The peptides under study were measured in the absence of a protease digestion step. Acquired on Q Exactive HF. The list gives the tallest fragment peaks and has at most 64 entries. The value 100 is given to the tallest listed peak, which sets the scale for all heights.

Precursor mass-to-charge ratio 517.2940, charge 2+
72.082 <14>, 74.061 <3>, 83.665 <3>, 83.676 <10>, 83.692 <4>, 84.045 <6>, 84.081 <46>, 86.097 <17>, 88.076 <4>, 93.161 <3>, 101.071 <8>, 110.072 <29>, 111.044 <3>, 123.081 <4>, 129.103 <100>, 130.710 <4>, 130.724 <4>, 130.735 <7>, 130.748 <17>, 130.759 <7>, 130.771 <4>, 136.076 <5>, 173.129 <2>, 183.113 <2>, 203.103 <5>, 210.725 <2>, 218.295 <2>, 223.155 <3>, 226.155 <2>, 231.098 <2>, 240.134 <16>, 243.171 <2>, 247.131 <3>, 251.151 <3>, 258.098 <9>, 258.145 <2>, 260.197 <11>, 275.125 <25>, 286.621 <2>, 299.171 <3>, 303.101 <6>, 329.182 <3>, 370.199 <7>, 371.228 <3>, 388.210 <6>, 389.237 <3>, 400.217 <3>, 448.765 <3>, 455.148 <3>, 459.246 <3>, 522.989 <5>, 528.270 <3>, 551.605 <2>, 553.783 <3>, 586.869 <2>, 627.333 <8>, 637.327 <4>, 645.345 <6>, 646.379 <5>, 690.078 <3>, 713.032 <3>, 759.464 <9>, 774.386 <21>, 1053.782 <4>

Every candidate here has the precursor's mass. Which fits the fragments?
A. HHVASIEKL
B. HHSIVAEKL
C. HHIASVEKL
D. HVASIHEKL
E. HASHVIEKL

C, that is, HHIASVEKL. In terms of matched b and y ions, the counts are 7 for A, 7 for B, 10 for C, 5 for D and 5 for E.

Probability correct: 99%
Identified fragments:
72.082  immonium V
84.045  immonium E-H2O
84.081  immonium K-NH3
86.097  immonium L/I
110.072  immonium H
240.134  int(ASV-H2O)
243.171  y2-NH3
247.131  a2
258.145  int(ASV)
260.197  y2
275.125  b2
370.199  b3-H2O
371.228  y3-H2O
388.210  b3
389.237  y3
448.765  y8(2+)
459.246  b4
528.270  b5-H2O
627.333  b6-H2O
645.345  b6
646.379  y6
759.464  y7
774.386  b7